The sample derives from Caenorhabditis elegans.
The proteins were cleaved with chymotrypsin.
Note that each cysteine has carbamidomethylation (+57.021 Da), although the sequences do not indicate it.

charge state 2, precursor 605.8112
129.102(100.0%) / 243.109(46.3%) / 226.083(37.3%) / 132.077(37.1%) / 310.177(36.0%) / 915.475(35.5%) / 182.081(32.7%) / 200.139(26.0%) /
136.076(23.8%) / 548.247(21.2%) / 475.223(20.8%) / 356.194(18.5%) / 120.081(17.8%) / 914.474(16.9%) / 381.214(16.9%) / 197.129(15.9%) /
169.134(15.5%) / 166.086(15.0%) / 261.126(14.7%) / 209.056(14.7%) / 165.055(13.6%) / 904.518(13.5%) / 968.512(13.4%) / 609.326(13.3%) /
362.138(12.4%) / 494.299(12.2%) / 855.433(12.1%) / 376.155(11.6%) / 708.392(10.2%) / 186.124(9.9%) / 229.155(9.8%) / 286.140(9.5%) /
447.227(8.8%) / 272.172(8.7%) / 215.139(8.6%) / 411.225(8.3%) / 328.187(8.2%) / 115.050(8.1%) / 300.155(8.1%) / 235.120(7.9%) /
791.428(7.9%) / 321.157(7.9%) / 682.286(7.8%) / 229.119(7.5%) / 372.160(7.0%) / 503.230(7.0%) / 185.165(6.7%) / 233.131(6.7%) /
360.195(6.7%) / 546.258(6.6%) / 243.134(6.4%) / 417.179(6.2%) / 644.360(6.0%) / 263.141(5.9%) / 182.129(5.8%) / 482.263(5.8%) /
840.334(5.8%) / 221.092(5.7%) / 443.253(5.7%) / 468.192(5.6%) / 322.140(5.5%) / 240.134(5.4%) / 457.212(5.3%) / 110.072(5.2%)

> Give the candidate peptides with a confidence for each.
NQLM(+15.99)VDIAKY
Est. probability: 99%

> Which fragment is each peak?
136.076 imm. Y, 182.081 y1, 226.083 b2-17, 243.109 b2, 300.155 internal DIA, 310.177 y2, 328.187 internal VDI, 356.194 b3, 360.195 internal LM(+15.99)V, 362.138 internal M(+15.99)VD, 381.214 y3, 475.223 internal LM(+15.99)VD, 494.299 y4, 503.230 b4, 609.326 y5, 708.392 y6, 791.428 y7-64, 855.433 y7, 904.518 y8-64, 968.512 y8

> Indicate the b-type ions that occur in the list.
b2, b3 and b4.

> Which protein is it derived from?
Phosphatidic acid phosphatase type 2/haloperoxidase domain-containing protein (plpp-1.1, H2KZD1), residues 123 to 132.

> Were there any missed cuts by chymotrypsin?
1 found, after L3.